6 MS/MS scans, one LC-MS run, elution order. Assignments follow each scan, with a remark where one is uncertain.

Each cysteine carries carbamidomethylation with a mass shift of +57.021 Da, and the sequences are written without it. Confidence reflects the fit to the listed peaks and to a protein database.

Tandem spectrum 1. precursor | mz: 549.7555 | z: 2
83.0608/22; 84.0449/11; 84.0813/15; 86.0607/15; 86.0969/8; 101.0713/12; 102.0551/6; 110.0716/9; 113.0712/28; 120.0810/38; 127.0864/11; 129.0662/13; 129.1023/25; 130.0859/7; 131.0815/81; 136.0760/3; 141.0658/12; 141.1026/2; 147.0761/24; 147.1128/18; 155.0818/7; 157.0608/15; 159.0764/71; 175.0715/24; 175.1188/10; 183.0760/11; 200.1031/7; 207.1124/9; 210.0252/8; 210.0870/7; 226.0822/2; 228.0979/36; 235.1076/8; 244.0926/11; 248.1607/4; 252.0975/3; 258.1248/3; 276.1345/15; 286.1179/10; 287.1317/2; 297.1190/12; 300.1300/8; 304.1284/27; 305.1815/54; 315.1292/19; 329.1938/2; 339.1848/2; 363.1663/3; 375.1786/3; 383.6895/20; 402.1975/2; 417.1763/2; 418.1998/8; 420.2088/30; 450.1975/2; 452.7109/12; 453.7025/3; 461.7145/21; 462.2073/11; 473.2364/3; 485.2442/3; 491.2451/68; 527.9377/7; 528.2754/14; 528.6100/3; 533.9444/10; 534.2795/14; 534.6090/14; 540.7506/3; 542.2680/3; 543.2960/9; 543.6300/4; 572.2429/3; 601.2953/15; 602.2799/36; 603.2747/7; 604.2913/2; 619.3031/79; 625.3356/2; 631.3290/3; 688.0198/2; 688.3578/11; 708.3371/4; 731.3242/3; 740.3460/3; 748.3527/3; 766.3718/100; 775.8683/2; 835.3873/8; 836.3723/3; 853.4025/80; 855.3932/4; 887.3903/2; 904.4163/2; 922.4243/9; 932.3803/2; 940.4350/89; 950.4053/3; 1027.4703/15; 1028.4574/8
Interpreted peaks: 84.0449 [imm. Q-17]; 84.0813 [imm. K-17]; 101.0713 [imm. Q]; 120.0810 [imm. F]; 129.1023 [y1-18]; 130.0859 [y1-17]; 131.0815 [a2]; 141.0658 [b2-18]; 147.0761 [internal SS-28]; 147.1128 [y1]; 157.0608 [internal SS-18]; 159.0764 [b2]; 175.0715 [internal SS]; 200.1031 [internal QA]; 207.1124 [internal SF-28]; 228.0979 [b3-18]; 235.1076 [internal SF]; 244.0926 [internal AN(+0.98)G]; 248.1607 [y2]; 276.1345 [internal FQ]; 305.1815 [y3]; 315.1292 [b4-18]; 363.1663 [internal SFQ]; 375.1786 [y7-17(2+)]; 383.6895 [y7(2+)]; 402.1975 [y4-18]; 418.1998 [y8-18(2+)]; 420.2088 [y4]; 450.1975 [internal SSFQ]; 461.7145 [y9-18(2+)]; 473.2364 [y5-18]; 491.2451 [y5]; 540.7506 [precursor-18(2+)]; 601.2953 [y6-18]; 602.2799 [y6-17]; 619.3031 [y6]; 766.3718 [y7]; 835.3873 [y8-18]; 836.3723 [y8-17]; 853.4025 [y8]; 922.4243 [y9-18]; 940.4350 [y9]; 1027.4703 [y10]
Interpretation: ASSSFQAN(+0.98)GTK (99%)
Elemental formula: C45H71N13O19
Precursor error: -2.2 ppm
Precursor neutral mass: 1097.496 Da

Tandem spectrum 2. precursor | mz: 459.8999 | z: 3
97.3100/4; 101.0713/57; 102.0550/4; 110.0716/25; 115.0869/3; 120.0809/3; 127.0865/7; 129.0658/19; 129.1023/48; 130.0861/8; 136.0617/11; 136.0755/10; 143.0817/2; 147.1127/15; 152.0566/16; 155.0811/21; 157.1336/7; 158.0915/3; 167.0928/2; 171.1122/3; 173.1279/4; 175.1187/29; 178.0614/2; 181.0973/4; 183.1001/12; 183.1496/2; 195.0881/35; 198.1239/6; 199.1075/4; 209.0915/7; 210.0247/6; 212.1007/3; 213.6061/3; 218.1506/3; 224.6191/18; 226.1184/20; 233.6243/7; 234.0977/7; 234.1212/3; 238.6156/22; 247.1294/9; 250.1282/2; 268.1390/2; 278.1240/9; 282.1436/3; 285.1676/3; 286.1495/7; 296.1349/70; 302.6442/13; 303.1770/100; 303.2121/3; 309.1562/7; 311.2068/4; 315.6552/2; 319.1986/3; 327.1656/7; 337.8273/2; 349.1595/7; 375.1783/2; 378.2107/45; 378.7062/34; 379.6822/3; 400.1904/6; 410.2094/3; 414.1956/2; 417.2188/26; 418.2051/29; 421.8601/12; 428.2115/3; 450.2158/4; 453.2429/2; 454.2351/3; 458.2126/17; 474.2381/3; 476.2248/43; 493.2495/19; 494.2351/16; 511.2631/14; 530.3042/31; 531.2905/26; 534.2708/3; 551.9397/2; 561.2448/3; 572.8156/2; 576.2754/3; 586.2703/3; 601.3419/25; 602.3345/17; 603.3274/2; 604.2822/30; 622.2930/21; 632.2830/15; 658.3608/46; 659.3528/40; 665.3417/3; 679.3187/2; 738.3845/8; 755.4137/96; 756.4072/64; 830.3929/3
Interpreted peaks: 101.0713 [imm. Q]; 110.0716 [imm. H]; 127.0865 [internal PG-28]; 129.0658 [internal GA]; 155.0811 [internal PG]; 158.0915 [y1-17]; 167.0928 [a2]; 171.1122 [internal TP-28]; 175.1187 [y1]; 181.0973 [internal TP-18]; 195.0881 [b2]; 198.1239 [internal QP-28]; 199.1075 [internal TP]; 226.1184 [internal QP]; 238.6156 [b5-18(2+)]; 268.1390 [a3]; 278.1240 [b3-18]; 285.1676 [y2-18]; 286.1495 [y2-17]; 296.1349 [b3]; 302.6442 [b6-18(2+)]; 303.1770 [y2]; 309.1562 [internal PTQ-18]; 327.1656 [internal PTQ]; 375.1783 [b4-18]; 378.2107 [y7(2+)]; 379.6822 [b8-18(2+)]; 400.1904 [y3-17]; 417.2188 [y3]; 428.2115 [internal TPTQ]; 453.2429 [internal PGALN]; 476.2248 [b5-18]; 494.2351 [b5]; 530.3042 [y4]; 601.3419 [y5]; 604.2822 [b6-18]; 622.2930 [b6]; 658.3608 [y6]; 738.3845 [y7-17]; 755.4137 [y7]
Interpretation: GHTPTQPGALNQR via the M+1 peak (50%); or GHTPTQPGALN(+0.98)QR (35%); or something else (15%)
Precursor neutral mass: 1376.678 Da (M+1 peak)

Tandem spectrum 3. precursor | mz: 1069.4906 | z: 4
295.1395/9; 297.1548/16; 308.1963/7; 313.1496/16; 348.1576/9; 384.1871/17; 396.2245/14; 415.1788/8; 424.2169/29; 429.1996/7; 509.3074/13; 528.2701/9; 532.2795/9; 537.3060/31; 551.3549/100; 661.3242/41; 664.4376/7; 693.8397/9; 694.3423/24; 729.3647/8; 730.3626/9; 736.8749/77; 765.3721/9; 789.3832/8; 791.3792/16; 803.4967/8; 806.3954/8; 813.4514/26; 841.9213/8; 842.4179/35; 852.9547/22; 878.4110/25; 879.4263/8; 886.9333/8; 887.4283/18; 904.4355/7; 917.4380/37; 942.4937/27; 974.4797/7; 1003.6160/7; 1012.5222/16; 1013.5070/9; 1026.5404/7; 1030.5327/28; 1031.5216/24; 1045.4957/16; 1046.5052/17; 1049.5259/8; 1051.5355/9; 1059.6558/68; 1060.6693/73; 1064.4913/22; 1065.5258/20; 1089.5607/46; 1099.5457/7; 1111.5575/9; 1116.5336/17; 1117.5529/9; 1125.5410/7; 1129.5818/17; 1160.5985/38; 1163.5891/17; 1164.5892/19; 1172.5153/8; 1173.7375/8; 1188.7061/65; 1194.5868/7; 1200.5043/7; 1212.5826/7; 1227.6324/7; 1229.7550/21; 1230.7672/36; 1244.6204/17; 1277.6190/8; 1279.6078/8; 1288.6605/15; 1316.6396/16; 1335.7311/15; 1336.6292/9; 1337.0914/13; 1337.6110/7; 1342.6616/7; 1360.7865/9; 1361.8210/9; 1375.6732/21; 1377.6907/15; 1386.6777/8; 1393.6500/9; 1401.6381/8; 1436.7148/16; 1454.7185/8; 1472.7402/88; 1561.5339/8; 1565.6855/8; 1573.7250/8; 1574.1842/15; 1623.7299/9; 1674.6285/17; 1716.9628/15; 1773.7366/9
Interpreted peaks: 295.1395 [internal PSQ-18]; 313.1496 [internal PSQ]; 348.1576 [b3]; 384.1871 [internal PSQA]; 424.2169 [y3]; 532.2795 [b5]; 537.3060 [y4]; 661.3242 [b6]; 736.8749 [y12(2+)]; 789.3832 [b7]; 813.4514 [y6]; 841.9213 [y15-17(2+)]; 917.4380 [b8]; 942.4937 [y7]; 1012.5222 [b9-18]; 1013.5070 [b9-17]; 1030.5327 [b9]; 1089.5607 [y8]; 1129.5818 [b10]; 1160.5985 [y9]; 1244.6204 [b11]; 1288.6605 [y10]; 1336.6292 [y23(2+)]; 1375.6732 [y11]; 1454.7185 [y12-18]; 1472.7402 [y12]
Interpretation: M(+15.99)LSLAEQQLVDCAQDFNNHGCQGGLPSQAFEYILYNK (99%)
Elemental formula: C185H280N50O61S3
Precursor error: -4.1 ppm
Precursor neutral mass: 4273.933 Da

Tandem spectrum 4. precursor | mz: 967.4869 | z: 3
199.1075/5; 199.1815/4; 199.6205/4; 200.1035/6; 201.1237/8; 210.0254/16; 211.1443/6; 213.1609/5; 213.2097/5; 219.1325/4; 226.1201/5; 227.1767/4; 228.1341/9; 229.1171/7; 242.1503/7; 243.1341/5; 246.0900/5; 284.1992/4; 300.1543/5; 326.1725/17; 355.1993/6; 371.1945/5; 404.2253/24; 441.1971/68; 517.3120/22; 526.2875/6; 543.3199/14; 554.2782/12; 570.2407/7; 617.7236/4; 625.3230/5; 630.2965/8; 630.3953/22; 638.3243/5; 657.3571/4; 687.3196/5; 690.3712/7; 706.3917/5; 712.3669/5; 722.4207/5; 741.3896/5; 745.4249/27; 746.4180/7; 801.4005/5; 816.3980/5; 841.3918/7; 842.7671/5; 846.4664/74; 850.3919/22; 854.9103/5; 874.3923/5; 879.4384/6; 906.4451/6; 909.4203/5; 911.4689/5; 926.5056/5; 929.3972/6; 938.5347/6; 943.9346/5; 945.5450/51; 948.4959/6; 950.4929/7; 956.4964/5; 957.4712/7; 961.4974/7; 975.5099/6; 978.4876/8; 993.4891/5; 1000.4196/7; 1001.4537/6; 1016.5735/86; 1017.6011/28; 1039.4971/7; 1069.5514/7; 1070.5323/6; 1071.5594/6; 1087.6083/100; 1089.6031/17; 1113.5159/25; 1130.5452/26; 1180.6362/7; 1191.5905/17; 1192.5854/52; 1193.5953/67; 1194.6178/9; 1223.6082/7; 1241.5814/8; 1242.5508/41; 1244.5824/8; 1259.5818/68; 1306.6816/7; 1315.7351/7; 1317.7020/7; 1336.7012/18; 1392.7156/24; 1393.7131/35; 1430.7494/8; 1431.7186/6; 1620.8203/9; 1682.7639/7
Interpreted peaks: 199.1815 [internal IL-28]; 201.1237 [internal SL]; 211.1443 [internal PL]; 227.1767 [internal IL]; 242.1503 [internal AAV]; 243.1341 [internal IE]; 326.1725 [internal PLD]; 371.1945 [internal DIAA]; 404.2253 [y3]; 441.1971 [internal PLDD]; 517.3120 [y4]; 625.3230 [internal PLDDIA]; 630.2965 [b11(2+)]; 630.3953 [y5]; 745.4249 [y6]; 841.3918 [b15-18(2+)]; 846.4664 [y7]; 850.3919 [b15(2+)]; 929.3972 [b8-17]; 945.5450 [y8]; 961.4974 [precursor-17(3+)]; 1000.4196 [b9-17]; 1016.5735 [y9]; 1087.6083 [y10]; 1113.5159 [b10-17]; 1130.5452 [b10]; 1241.5814 [b11-18]; 1242.5508 [b11-17]; 1259.5818 [b11]; 1315.7351 [y12]; 1430.7494 [y13]; 1682.7639 [b15-17]
Interpretation: QGSLYHEMAIEPLDDIAAVTDILTQR via the M+1 peak (90%)
Elemental formula: C126H203N33O43S
Precursor neutral mass: 2899.439 Da (M+1 peak)

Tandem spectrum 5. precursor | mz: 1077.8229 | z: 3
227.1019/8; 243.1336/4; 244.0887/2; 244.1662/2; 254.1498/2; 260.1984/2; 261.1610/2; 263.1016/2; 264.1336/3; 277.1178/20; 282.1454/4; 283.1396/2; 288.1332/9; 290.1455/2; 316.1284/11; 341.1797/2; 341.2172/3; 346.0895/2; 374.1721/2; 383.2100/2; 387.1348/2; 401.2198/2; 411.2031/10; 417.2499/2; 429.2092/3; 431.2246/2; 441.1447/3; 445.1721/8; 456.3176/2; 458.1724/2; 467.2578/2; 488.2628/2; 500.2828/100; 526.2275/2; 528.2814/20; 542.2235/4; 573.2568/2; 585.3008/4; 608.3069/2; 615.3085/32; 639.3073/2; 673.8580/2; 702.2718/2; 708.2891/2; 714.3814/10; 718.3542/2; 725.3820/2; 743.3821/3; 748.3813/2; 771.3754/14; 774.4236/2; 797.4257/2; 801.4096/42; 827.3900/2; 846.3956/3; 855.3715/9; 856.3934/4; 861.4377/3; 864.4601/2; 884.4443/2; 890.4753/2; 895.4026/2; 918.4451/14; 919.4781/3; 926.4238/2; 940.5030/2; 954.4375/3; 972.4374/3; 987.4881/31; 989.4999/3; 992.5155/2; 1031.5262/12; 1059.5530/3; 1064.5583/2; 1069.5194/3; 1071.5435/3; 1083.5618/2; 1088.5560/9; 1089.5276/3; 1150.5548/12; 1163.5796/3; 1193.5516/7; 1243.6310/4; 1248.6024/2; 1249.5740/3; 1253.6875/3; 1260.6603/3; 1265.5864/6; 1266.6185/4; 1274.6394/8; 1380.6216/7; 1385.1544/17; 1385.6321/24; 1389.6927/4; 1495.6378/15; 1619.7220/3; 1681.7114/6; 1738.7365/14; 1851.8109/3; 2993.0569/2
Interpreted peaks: 227.1019 [internal EP]; 261.1610 [internal FL]; 264.1336 [internal PPS-18]; 277.1178 [internal FE]; 282.1454 [internal PPS]; 290.1455 [y2]; 316.1284 [b3-17]; 346.0895 [internal DDD]; 374.1721 [internal FEP]; 445.1721 [b4-17]; 500.2828 [y4]; 528.2814 [internal PPSFV]; 542.2235 [b5-17]; 585.3008 [internal PPSFVG]; 615.3085 [y5]; 714.3814 [y6]; 801.4096 [y7]; 926.4238 [y15(2+)]; 972.4374 [b9-17]; 987.4881 [y8]; 1150.5548 [y9]; 1265.5864 [y10]; 1380.6216 [y11]; 1385.1544 [y23(2+)]; 1495.6378 [y12]; 1681.7114 [y13]; 1738.7365 [y14]; 1851.8109 [y15]
Interpretation: QGFEPPSFVGWFLGWDDDYWSVDPLDR via the M+1 peak (75%); or Q(+0.98)GFEPPSFVGWFLGWDDDYWSVDPLDR (15%)
The extra dalton could be deamidation or an isotope peak.
Precursor neutral mass: 3230.447 Da (M+1 peak)

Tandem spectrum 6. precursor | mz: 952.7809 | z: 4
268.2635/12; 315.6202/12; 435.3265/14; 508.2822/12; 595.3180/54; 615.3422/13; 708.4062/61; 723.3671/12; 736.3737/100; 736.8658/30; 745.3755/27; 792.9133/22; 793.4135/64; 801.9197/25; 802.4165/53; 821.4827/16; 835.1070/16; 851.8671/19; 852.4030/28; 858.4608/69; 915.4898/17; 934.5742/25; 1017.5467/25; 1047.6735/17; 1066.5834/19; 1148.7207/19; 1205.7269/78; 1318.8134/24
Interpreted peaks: 595.3180 [y5]; 708.4062 [y6]; 736.3737 [b13-18(2+)]; 736.8658 [b13-17(2+)]; 745.3755 [b13(2+)]; 792.9133 [b14-18(2+)]; 793.4135 [b14-17(2+)]; 801.9197 [b14(2+)]; 821.4827 [y7]; 858.4608 [b15(2+)]; 934.5742 [y8]; 1066.5834 [b19(2+)]; 1205.7269 [y11]; 1318.8134 [y12]
Interpretation: VQLAHHFSEPEITLIIFGVMAGVIGTILLISYGIR (90%)
Elemental formula: C179H287N43O46S
Precursor error: -5.7 ppm
Precursor neutral mass: 3807.094 Da

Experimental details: Sample from Homo sapiens. Recorded for this sample: material: lung tissue; clinical group: lung adenocarcinoma tumor; method: nanoLC-MS/MS, Q Exactive Plus, data-dependent, label-free. The peptides come from proteins digested with trypsin. Fragmentation = HCD.